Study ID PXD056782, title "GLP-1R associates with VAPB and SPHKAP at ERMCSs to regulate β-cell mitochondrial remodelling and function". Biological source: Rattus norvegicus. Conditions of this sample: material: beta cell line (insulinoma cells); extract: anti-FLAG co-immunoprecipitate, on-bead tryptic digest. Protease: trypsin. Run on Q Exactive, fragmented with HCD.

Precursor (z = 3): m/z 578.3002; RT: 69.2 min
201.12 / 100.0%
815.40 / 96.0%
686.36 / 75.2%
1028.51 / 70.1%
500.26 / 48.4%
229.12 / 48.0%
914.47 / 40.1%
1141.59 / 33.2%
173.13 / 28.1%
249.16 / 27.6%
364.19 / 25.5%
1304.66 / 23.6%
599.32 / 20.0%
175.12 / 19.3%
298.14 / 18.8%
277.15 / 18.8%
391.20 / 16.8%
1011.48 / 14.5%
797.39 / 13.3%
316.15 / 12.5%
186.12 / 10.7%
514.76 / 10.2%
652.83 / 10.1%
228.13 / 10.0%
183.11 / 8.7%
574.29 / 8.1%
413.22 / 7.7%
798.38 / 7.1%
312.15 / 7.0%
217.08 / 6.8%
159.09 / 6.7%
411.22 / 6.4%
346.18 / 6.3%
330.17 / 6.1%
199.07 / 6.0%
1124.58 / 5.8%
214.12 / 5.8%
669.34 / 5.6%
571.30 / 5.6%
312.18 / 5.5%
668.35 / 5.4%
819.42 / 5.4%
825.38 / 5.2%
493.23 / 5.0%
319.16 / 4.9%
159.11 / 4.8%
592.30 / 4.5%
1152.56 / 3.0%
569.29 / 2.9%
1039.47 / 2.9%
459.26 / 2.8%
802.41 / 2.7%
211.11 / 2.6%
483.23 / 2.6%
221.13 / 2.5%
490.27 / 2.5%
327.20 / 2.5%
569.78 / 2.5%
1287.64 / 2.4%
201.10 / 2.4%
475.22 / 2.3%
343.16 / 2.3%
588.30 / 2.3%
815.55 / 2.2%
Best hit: VESIYLNVESVSTHR
Match confidence: 99%
Modified residues: none | Chemical formula: C75H121N21O26 | Calculated mass: 1731.8792 Da | Error: -0.2 ppm | Intensity explained: 91% | Bonds covered: 13 of 14 | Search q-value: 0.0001 | Protein's organism: Rattus norvegicus | Measured neutral mass: 1731.879 Da | Order taken from the database: V1-E2
Assignments: y1 at 175.12, y2 at 312.18, y3 at 413.22, y4 at 500.26, y5 at 599.32, y6 at 686.36, y7 at 815.40, y8 at 914.47, y9 at 1028.51, y9^2 at 514.76, y10 at 1141.59, y10^2 at 571.30, y11 at 1304.66, y11^2 at 652.83, b2 at 229.12, b3 at 316.15, b5 at 592.30, b7 at 819.42, y4-NH3 at 483.23, y6-H2O at 668.35, y6-NH3 at 669.34, y7-H2O at 797.39, y7-NH3 at 798.38, y9-NH3 at 1011.48, y10-NH3 at 1124.58, b2-H2O at 211.11, b3-H2O at 298.14, b4-H2O at 411.22, b5-H2O at 574.29, a2 at 201.12, internal NV-CO at 186.12, internal ES-H2O at 199.07, internal NV at 214.12, internal ES at 217.08, internal LN at 228.13, internal IY-CO at 249.16, internal IY at 277.15, internal ESI-H2O at 312.15, internal LNV at 327.20, internal ESI at 330.17, internal NVE at 343.16, internal SIY-H2O at 346.18, internal SIY at 364.19, internal YLN at 391.20, internal YLNV at 490.27, internal ESIY at 493.23